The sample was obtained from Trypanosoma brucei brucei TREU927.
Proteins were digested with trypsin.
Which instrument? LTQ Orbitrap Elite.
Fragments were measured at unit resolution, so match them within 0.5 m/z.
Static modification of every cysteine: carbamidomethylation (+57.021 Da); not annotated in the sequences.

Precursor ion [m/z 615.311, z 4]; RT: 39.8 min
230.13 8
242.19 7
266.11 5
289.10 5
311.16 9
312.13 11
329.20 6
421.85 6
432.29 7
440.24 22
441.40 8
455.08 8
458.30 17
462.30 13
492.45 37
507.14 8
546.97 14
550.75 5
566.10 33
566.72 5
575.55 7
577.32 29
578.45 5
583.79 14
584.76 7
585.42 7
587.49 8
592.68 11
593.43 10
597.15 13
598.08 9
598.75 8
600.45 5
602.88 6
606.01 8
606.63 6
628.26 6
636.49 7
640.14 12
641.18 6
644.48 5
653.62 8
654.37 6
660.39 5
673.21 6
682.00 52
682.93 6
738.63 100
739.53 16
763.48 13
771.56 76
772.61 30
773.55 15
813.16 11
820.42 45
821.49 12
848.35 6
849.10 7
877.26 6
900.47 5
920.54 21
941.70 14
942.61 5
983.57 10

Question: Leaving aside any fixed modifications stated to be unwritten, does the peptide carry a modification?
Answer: Nope.

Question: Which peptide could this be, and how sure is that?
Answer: ELHRPALTNAAMGLYGGEPGFEK
P(correct): 99%

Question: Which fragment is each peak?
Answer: 763.48 (y7) | 820.42 (y8) | 983.57 (y9) | 492.45 (y9(2+)) | 653.62 (b12(2+)) | 682.00 (b13(2+)) | 455.08 (b13(3+)) | 738.63 (b14(2+)) | 566.10 (b16(3+)) | 941.70 (b18(2+)) | 462.30 (y4-H2O) | 900.47 (b8-H2O) | 577.32 (y5 or y11(2+))